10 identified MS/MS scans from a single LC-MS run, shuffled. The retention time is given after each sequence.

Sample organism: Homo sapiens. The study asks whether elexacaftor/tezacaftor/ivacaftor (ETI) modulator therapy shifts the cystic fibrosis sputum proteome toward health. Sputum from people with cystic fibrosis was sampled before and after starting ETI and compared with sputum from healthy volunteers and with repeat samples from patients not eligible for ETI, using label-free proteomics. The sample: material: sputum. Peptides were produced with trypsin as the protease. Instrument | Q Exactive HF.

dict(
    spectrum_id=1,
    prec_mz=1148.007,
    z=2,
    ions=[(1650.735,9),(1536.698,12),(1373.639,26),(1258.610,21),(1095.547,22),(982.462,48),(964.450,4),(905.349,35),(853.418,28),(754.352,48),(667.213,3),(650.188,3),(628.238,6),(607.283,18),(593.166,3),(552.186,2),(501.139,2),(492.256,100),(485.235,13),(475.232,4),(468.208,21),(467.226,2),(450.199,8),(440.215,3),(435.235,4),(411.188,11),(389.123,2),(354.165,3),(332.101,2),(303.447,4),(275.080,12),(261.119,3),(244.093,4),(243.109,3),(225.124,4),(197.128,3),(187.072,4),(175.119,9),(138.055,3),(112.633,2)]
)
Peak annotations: y1 +R (175.119) | y3 +PY (435.235) | y4 +G (492.256) | y5 +D (607.283) | y6 +F (754.352) | y7 +V (853.418) | y8 +E (982.462) | y9 +I (1095.547) | y10 +Y (1258.610) | y11 +D (1373.639) | y12 +Y (1536.698) | y13 +N (1650.735) | b5 (485.235) | y4-NH3 (475.232) | y8-H2O (964.450) | b2-NH3 (225.124) | b3-NH3 (354.165) | b4-NH3 (411.188) | b5-H2O (467.226) | b5-NH3 (468.208) | b6-NH3 (628.238) | b8-NH3 (905.349) | int. EG (187.072) | int. EGG (244.093) | int. C[+57.0215]N (275.080) | int. GC[+57.0215]N (332.101) | int. GGC[+57.0215]N (389.123)
Leading candidate: QLEGGC[+57.0215]NYDYIEVFDGPYR 99%
RT: 34.7 min

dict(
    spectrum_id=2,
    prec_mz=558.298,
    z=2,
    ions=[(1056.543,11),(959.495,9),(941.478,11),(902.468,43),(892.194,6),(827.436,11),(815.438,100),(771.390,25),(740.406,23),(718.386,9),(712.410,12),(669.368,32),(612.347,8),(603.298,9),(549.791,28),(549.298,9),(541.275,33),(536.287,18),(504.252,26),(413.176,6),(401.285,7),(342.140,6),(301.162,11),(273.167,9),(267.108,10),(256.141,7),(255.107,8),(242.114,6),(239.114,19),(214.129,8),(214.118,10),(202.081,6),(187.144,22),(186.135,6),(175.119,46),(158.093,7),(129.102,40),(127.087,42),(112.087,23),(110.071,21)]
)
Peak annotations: y1 +R (175.119) | y5 (504.252) | y7 +TL (718.386) | y8 +P (815.438) | y9 +S (902.468) | b1 +[+57.0215]-R (214.129) | b2 +S (301.162) | b5 +PTL (612.347) | b6 +G (669.368) | b7 +A (740.406) | b8 +S (827.436) | b9 +N (941.478) | y1-NH3 (158.093) | a1 (186.135) | a2 (273.167) | a7 (712.410) | precursor-H2O++ (549.298) | precursor-NH3++ (549.791) | int. SN (202.081) | R-NH3 immonium (112.087)
Leading candidate: [+57.0215]-RSPTLGASNR 85%
RT: 14.5 min

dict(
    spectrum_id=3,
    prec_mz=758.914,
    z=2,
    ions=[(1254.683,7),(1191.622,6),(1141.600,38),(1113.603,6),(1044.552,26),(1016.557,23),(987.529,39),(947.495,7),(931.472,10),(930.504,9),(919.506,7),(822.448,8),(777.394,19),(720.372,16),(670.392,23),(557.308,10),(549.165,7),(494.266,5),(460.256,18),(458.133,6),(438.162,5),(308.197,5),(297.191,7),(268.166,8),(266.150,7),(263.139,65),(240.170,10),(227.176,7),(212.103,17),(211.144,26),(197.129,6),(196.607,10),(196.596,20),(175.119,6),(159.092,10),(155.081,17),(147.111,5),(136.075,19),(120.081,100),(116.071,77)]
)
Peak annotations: y1 +P (116.071) | y2 +F (263.139) | b2 +IP (211.144) | b3 +P (308.197) | b7 (670.392) | b9 +PY (930.504) | b10 +G (987.529) | b12 +PG (1141.600) | b13 +I (1254.683) | a12 (1113.603) | int. GP (155.081) | int. GPG (212.103) | int. PPA (266.150) | int. PGI (268.166) | int. PPPPA (460.256) | int. PPPPPA (557.308) | F immonium (120.081) | Y immonium (136.075)
Leading candidate: IPPPPPAPYGPGIFP 99%
RT: 32.4 min

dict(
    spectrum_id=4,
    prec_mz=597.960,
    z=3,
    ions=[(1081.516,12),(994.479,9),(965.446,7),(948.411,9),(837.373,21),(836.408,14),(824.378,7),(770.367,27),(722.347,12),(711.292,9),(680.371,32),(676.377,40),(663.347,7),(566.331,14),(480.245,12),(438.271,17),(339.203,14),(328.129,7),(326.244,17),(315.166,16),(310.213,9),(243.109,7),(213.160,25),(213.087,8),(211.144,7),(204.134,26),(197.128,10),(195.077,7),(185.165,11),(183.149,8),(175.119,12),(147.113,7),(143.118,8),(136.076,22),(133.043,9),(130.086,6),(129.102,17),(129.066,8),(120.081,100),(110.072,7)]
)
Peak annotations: y1 +K (147.113) | y2 +G (204.134) | y4 +FQ[+0.9840] (480.245) | y6 +NQ (722.347) | y7 +D (837.373) | b2 +VP (197.128) | b3 +L (310.213) | b4 +Q (438.271) | b5 +Q (566.331) | b6 +N (680.371) | y1-H2O (129.102) | y1-NH3 (130.086) | y3-H2O (315.166) | y8-NH3 (948.411) | b6-NH3 (663.347) | int. PL-CO (183.149) | int. PL (211.144) | int. QN (243.109) | int. PLQ (339.203) | F immonium (120.081)
Leading candidate: VPLQQNFQDNQFQ[+0.9840]GK 90%
RT: 22.8 min

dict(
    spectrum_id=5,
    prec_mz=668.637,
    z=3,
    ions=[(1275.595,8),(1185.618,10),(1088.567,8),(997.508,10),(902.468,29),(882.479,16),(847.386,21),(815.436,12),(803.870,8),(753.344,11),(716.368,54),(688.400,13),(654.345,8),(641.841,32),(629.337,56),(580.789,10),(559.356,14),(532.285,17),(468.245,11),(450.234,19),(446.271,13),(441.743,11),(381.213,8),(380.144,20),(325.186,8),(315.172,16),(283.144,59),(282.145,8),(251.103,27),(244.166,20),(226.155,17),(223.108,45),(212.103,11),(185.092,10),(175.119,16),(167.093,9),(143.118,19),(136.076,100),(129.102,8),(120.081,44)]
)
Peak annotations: y1 +R (175.119) | y4 +TGL (446.271) | y5 +I (559.356) | y6 +E (688.400) | y7 +H[+57.0215] (882.479) | y7++ (441.743) | y8 +D (997.508) | y9++ +Y (580.789) | y10 +D (1275.595) | y12++ +TE (753.344) | y13++ +T (803.870) | y14++ +S (847.386) | a2 (283.144) | F immonium (120.081) | Y immonium (136.076)
Leading candidate: YFSTTEDYDH[+57.0215]EITGLR 90%
RT: 23.5 min

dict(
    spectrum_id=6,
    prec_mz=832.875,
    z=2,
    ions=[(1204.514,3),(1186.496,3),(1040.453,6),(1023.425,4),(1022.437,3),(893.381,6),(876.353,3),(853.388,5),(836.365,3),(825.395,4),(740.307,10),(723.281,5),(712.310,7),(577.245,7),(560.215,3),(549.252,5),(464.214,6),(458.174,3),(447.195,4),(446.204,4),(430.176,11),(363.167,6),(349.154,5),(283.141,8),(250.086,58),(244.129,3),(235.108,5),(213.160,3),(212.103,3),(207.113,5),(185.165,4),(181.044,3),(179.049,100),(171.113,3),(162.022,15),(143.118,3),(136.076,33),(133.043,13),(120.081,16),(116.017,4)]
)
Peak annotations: y1 +C[+57.0215] (179.049) | y2 +A (250.086) | y3 +V (349.154) | b2 +YA (235.108) | b3 +Q (363.167) | b4 +T (464.214) | b8 (893.381) | b9 +F (1040.453) | b4-H2O (446.204) | b8-NH3 (876.353) | b9-H2O (1022.437) | b9-NH3 (1023.425) | b10-NH3 (1186.496) | a2 (207.113) | int. VA-CO (143.118) | int. VA (171.113) | int. IV-CO (185.165) | int. IV (213.160) | int. PAN (283.141) | int. PANM[+15.9949] (430.176) | int. M[+15.9949]FY (458.174) | int. PANM[+15.9949]F (577.245) | int. PANM[+15.9949]FY (740.307) | F immonium (120.081) | C(cam) immonium (133.043) | Y immonium (136.076)
Leading candidate: YAQTPANM[+15.9949]FYIVAC[+57.0215] 95%
RT: 29.9 min

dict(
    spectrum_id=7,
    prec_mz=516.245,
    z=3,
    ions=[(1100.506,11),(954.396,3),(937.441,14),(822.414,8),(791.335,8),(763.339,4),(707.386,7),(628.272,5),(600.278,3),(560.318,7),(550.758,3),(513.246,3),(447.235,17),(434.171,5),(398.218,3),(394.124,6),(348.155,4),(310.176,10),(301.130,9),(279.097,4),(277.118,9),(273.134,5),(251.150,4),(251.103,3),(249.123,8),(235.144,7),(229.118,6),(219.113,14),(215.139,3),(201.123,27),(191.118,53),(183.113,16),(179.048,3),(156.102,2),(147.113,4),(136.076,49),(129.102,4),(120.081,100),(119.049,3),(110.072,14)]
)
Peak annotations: y1 +K (147.113) | y2 +Y (310.176) | y3 +H (447.235) | y4 +L (560.318) | y5 +F (707.386) | y6 +D (822.414) | y7 +D (937.441) | y8++ +Y (550.758) | b2 +AF (219.113) | b3 +E (348.155) | y1-H2O (129.102) | a2 (191.118) | int. EV-CO (201.123) | int. EV (229.118) | int. FE-CO (249.123) | int. YD-CO (251.103) | int. LH (251.150) | int. HY-CO (273.134) | int. FE (277.118) | int. YD (279.097) | int. HY (301.130) | int. YDD (394.124) | int. FLH (398.218) | int. DFLH (513.246) | H immonium (110.072) | F immonium (120.081) | Y immonium (136.076)
Leading candidate: AFEVYDDFLHYK 99%
RT: 27.1 min

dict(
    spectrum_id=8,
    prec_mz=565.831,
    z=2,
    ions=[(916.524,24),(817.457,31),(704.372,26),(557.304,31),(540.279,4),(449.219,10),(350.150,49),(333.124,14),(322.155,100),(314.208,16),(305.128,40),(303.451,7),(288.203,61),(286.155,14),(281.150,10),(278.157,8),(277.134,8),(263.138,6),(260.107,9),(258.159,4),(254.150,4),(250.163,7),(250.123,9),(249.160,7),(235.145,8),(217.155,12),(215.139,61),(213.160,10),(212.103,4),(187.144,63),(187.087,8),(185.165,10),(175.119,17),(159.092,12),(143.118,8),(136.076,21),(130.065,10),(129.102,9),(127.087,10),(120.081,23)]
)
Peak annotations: y1 +R (175.119) | y2 +L (288.203) | y5 +PGD (557.304) | y6 +F (704.372) | y7 +L (817.457) | y8 +V (916.524) | b2 +TL (215.139) | b3 +V (314.208) | y5-NH3 (540.279) | a2 (187.144) | int. LV-CO (185.165) | int. LV (213.160) | F immonium (120.081)
Leading candidate: TLVLFPGDLR 99%
RT: 28.7 min

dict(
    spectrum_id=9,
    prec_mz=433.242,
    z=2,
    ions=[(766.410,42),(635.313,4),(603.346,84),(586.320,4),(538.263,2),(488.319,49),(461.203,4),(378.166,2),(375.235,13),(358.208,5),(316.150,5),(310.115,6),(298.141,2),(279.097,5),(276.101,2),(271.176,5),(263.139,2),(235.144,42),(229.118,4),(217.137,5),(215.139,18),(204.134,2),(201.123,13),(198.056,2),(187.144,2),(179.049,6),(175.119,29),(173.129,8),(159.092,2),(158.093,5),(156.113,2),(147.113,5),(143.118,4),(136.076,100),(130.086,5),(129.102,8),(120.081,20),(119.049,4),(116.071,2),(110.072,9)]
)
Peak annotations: y1 +R (175.119) | y3 +SI (375.235) | y4 +L (488.319) | y5 +D (603.346) | y6 +Y (766.410) | b2 +VY (263.139) | b3 +D (378.166) | y1-NH3 (158.093) | y2-NH3 (271.176) | y3-NH3 (358.208) | y5-NH3 (586.320) | a2 (235.144) | int. LS-CO (173.129) | int. LS (201.123) | int. DL (229.118) | int. YD (279.097) | int. DLS-H2O (298.141) | int. DLS (316.150) | Y immonium (136.076)
Leading candidate: VYDLSIR 99%
RT: 22.4 min

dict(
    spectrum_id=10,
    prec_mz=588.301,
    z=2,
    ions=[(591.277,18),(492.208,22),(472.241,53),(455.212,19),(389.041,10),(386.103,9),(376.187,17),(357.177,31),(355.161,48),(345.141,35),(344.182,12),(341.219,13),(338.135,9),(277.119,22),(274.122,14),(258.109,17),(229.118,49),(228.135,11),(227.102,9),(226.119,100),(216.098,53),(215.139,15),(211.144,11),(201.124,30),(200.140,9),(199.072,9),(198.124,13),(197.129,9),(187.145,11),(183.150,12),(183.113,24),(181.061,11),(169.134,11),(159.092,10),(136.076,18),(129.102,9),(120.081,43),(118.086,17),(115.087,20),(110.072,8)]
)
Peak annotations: y1 +V (118.086) | y4 +PQE (472.241) | b2 +SQ (216.098) | b3 +E (345.141) | b4 +F (492.208) | b5 +V (591.277) | y2-H2O (229.118) | y3-H2O (357.177) | y4-NH3 (455.212) | b2-NH3 (199.072) | int. IP-CO (183.150) | int. PQ-CO (198.124) | int. IP (211.144) | int. PQ (226.119) | int. QE (258.109) | int. EF (277.119) | int. PQE (355.161) | int. EFV (376.187) | F immonium (120.081)
Leading candidate: SQEFVIPQEV 99%
RT: 29.1 min